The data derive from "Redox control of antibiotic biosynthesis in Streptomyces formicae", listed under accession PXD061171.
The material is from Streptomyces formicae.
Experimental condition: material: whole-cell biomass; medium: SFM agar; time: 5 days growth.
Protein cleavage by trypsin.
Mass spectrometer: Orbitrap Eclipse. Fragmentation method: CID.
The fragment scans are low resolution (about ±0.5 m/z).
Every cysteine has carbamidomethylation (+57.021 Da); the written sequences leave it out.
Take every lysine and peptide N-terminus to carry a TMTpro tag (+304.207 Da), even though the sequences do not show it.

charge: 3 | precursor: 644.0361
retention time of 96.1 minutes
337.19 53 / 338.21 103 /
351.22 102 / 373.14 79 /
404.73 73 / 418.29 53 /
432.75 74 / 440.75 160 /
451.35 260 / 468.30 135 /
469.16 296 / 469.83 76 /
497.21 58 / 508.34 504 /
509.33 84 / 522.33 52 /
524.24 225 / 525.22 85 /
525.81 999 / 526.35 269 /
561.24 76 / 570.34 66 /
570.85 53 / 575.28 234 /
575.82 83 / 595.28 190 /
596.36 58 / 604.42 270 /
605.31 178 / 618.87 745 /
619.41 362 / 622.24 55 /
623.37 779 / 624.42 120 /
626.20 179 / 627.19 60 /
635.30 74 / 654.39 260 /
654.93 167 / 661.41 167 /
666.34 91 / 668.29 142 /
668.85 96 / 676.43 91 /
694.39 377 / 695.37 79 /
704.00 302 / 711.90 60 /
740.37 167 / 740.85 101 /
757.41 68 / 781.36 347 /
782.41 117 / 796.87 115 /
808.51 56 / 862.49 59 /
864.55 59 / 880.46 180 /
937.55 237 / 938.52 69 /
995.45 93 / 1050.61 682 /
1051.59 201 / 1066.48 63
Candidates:
1. GTVVFEIWADGK [99%]
Molecular formula: C78[13C]14H142N16[15N]4O24
Theoretical neutral mass: 1929.0857 Da
Backbone bonds with an ion: 8 of 11
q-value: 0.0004
Protein match: Alpha-galactosidase (KY5_0888, A0A291Q335)
Annotation:
337.19 53 = unassigned / 338.21 103 = unassigned /
351.22 102 = unassigned / 373.14 79 = unassigned /
404.73 73 = unassigned / 418.29 53 = unassigned /
432.75 74 = unassigned / 440.75 160 = y5++ /
451.35 260 = y1+ / 468.30 135 = unassigned /
469.16 296 = unassigned / 469.83 76 = unassigned /
497.21 58 = y6++ / 508.34 504 = y2+ /
509.33 84 = y2+ isotope / 522.33 52 = unassigned /
524.24 225 = unassigned / 525.22 85 = unassigned /
525.81 999 = b7++ / 526.35 269 = unassigned /
561.24 76 = unassigned / 570.34 66 = unassigned /
570.85 53 = unassigned / 575.28 234 = unassigned /
575.82 83 = unassigned / 595.28 190 = unassigned /
596.36 58 = unassigned / 604.42 270 = unassigned /
605.31 178 = unassigned / 618.87 745 = b8++ /
619.41 362 = unassigned / 622.24 55 = unassigned /
623.37 779 = y3+ / 624.42 120 = y3+ isotope /
626.20 179 = unassigned / 627.19 60 = unassigned /
635.30 74 = y8++ / 654.39 260 = b9++ /
654.93 167 = unassigned / 661.41 167 = b4+ /
666.34 91 = unassigned / 668.29 142 = unassigned /
668.85 96 = unassigned / 676.43 91 = unassigned /
694.39 377 = y4+ / 695.37 79 = y4+ isotope /
704.00 302 = unassigned / 711.90 60 = b10++ /
740.37 167 = b11++ / 740.85 101 = unassigned /
757.41 68 = unassigned / 781.36 347 = unassigned /
782.41 117 = unassigned / 796.87 115 = unassigned /
808.51 56 = b5+ / 862.49 59 = y5-H2O+ /
864.55 59 = unassigned / 880.46 180 = y5+ /
937.55 237 = b6+ / 938.52 69 = b6+ isotope /
995.45 93 = unassigned / 1050.61 682 = b7+ /
1051.59 201 = b7+ isotope / 1066.48 63 = unassigned